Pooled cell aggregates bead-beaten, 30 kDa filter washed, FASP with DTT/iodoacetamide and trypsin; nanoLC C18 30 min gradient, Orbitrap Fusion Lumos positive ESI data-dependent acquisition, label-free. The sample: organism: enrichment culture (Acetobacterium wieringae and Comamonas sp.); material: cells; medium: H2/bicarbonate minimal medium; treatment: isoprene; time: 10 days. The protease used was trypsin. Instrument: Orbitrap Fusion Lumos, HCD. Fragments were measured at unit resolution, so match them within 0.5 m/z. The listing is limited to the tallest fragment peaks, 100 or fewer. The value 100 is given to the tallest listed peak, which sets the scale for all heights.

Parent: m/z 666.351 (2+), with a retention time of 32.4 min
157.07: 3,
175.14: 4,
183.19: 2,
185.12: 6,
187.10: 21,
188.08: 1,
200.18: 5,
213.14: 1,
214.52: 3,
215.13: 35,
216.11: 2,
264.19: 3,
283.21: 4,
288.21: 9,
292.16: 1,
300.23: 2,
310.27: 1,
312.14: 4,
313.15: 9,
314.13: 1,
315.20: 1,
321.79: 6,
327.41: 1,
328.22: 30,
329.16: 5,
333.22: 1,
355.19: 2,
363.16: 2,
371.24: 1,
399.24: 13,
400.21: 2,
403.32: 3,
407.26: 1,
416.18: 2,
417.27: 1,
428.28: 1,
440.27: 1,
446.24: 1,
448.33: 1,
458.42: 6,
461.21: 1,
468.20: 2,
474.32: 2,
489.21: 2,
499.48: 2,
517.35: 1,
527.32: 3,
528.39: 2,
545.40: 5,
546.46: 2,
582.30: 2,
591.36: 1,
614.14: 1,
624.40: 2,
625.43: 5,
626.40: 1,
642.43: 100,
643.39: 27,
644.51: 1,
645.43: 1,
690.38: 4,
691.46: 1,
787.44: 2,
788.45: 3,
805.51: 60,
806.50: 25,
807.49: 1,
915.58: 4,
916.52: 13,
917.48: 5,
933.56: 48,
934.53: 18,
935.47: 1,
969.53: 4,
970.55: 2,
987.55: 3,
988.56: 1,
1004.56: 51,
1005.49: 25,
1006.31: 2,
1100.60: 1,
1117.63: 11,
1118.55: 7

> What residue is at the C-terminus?
R = arginine.

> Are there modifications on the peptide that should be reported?
None.

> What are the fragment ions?
175.14: y1+, 288.21: y2+, 474.32: y4+, 545.40: y5+, 642.43: y6+, 321.79: y6++, 805.51: y7+, 403.32: y7++, 933.56: y8+, 1004.56: y9+, 1117.63: y10+, 215.13: b2+, 328.22: b3+, 399.24: b4+, 690.38: b6+, 157.07: y1-H2O+, 625.43: y6-NH3+, 788.45: y7-NH3+, 916.52: y8-NH3+, 987.55: y9-NH3+, 187.10: a2+, 313.15: y6-H2O++ or y6-NH3++, 546.46: y5+ 13C, 626.40: y6-NH3+ 13C, 643.39: y6+ 13C, 691.46: b6+ 13C, 806.50: y7+ 13C, 917.48: y8-NH3+ 13C, 934.53: y8+ 13C, 988.56: y9-NH3+ 13C, 1005.49: y9+ 13C, 1118.55: y10+ 13C

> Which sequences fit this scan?
DVLAQYPAGEIR
Est. probability: 99%

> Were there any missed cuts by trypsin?
No missed sites.

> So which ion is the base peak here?
The identity of the m/z 642.43 peak is y6+: the last 6 residues (PAGEIR), charge 1+.

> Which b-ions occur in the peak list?
b2, b3, b4 and b6.